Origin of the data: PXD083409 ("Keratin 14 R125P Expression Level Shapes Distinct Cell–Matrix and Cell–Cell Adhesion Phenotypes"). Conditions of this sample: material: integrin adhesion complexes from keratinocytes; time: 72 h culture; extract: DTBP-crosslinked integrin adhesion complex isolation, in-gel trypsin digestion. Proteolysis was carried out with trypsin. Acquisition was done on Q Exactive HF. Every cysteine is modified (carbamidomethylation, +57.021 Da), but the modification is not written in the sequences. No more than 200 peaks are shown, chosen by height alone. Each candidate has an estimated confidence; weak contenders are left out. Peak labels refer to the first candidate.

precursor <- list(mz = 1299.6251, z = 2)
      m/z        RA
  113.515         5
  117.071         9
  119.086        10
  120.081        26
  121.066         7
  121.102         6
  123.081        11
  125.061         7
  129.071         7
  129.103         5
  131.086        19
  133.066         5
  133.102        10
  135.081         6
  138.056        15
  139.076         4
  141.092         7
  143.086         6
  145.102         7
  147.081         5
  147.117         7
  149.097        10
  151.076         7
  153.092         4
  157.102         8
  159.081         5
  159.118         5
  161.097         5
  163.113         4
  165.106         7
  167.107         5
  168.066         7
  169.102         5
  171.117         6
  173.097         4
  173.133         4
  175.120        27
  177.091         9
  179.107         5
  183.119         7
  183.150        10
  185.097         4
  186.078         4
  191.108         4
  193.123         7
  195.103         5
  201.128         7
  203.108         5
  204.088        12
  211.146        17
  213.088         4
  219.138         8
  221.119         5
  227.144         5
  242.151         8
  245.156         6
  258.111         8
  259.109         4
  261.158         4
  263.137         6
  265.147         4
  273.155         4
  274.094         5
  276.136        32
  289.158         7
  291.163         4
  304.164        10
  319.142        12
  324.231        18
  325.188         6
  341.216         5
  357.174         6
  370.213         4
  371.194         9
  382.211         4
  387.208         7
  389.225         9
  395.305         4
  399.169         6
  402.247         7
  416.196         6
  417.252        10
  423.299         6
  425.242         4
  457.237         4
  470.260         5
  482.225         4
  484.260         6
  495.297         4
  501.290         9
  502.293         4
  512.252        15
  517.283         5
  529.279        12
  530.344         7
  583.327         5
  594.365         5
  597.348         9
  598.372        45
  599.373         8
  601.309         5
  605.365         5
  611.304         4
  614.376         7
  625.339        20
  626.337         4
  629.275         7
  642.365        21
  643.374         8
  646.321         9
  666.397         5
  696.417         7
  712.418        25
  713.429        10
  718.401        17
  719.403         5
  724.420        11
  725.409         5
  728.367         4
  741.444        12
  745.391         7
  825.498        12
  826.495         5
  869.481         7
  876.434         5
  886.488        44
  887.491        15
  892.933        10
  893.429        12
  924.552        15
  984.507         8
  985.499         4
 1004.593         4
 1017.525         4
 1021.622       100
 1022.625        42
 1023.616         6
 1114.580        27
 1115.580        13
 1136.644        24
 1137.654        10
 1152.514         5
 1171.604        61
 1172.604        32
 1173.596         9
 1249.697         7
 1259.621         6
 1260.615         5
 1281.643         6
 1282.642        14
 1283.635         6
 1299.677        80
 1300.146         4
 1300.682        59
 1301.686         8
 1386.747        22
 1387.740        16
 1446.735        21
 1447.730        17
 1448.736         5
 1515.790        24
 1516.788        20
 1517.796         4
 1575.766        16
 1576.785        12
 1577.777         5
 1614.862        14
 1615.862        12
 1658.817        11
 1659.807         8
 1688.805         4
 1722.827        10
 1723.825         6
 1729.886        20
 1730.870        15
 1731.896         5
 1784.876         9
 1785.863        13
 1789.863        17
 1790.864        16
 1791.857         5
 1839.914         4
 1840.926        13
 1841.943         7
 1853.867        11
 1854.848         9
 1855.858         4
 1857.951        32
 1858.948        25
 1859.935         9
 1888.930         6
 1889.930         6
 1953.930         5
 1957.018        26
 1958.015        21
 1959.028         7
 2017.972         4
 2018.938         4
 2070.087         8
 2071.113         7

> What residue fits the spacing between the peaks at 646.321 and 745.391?
Between the peaks lies a gap of 99.070, matching valine (V), for which the residue mass is 99.068.

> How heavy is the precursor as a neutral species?
(m/z − 1.00728) × 2 = 2597.236 Da.

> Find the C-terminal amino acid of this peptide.
Arginine, i.e. R.

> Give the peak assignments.
1171.604 y11, 886.488 y8, 276.136 b2, 1172.604 y11 iso1, 175.120 y1, 1114.580 y10, 120.081 Imm-F, 1446.735 y13, 1789.863 y16-CH4SO, 718.401 y6, 1447.730 y13 iso1, 1575.766 y14, 1790.864 y16-CH4SO iso1, 887.491 y8 iso1, 1282.642 y12-NH3, 1115.580 y10 iso1, 1658.817 y15-CH4SO, 1853.867 y16, 304.164 y2, 417.252 y3, 1722.827 y15, 389.225 b3, 646.321 b5, 371.194 int. LQE, 1659.807 y15-CH4SO iso1, 530.344 y4, 745.391 b6, 1283.635 y12-NH3 iso1, 1281.643 y12-H2O, 1889.930 y17-CH4SO iso1, 1723.825 y15 iso1, 1888.930 y17-CH4SO, 876.434 b7, 719.403 y6 iso1, 1791.857 y16-CH4SO iso2, 1448.736 y13 iso2, 1152.514 b9, 517.283 b4, 2017.972 y18-CH4SO, 259.109 b2-NH3, 728.367 b6-NH3, 370.213 int. QLQ, 1017.525 y9

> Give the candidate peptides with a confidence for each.
FQLQEVMM(+15.99)EFQGPMPAGMLIER 0.85 / FQLQEVM(+15.99)MEFQGPMPAGMLIER 0.10

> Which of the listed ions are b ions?
b2, b3, b4, b5, b6, b7 and b9.

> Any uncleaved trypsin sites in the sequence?
Missed sites: 0.

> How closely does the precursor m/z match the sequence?
Expected m/z 1299.6148; deviation +7.9 ppm.

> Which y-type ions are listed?
y1, y2, y3, y4, y6, y8, y9, y10, y11, y13, y14, y15 and y16.